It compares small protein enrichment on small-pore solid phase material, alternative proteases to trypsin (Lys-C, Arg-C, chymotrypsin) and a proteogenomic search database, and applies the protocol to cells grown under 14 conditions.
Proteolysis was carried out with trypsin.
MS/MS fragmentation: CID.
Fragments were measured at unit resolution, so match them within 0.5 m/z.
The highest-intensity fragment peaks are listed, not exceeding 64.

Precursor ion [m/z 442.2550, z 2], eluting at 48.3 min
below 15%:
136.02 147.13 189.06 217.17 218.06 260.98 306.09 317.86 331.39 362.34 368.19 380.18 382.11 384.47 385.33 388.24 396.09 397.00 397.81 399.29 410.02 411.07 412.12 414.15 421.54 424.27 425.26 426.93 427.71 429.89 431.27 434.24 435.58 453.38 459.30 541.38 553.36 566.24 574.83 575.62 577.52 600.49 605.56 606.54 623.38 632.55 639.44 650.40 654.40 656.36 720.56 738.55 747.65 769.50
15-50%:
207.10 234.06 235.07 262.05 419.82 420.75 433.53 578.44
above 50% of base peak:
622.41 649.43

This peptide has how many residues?
The peptide has 7 residues.

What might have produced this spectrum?
YAAFLK[Carbamyl]K
Assignment confidence: probable
Competing matches: YAAFLKK[Carbamyl] [outside chance]

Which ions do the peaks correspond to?
a2 (207.10) | b2-H2O (217.17) | b3 (306.09) | y3 (431.27) | precursor-H2O^2+ (433.53) | b5 (566.24) | y4 (578.44) | y5 (649.43) | y5 isotope (650.40) | y6 (720.56)

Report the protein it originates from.
D-alanine--D-alanine ligase (ddl, P96612), residues 146 to 152; the same sequence is also encoded elsewhere (other genes: 1).

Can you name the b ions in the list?
b3 and b5.

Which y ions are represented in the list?
y3, y4, y5 and y6.